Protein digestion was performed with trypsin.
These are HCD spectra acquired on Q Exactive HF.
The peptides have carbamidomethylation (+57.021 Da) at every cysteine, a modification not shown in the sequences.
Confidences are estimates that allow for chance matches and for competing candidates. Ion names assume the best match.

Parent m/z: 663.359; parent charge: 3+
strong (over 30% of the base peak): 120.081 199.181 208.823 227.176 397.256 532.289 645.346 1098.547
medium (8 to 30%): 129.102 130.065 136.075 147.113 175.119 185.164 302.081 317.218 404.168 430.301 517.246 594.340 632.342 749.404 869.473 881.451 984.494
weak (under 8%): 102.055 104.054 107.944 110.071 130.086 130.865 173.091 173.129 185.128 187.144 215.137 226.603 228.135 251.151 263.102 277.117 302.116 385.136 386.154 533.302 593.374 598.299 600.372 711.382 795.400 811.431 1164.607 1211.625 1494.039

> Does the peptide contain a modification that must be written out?
No, none.

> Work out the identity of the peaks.
y1 +K (147.11), y3 +LG (317.22), y6 +PSM (632.34), y7 +Y (795.40), y10 +LQQ (1164.61), y15 2+ (881.45), b2 +IL (227.18), b6 (711.38), b9 2+ +LLQ (533.30), y1-H2O (129.10), y1-NH3 (130.09), a2 (199.18), immonium E (102.06), immonium M (104.05), immonium H (110.07), immonium F (120.08), immonium Y (136.08)

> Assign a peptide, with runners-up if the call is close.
{"ILAFEHLLQQYPSMLGK": "very high"}

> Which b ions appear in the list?
b2, b6 and b9.

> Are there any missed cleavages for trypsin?
None were missed.

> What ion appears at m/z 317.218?
For m/z 317.218, the assignment is y3: the last 3 residues (LGK), charge 1+.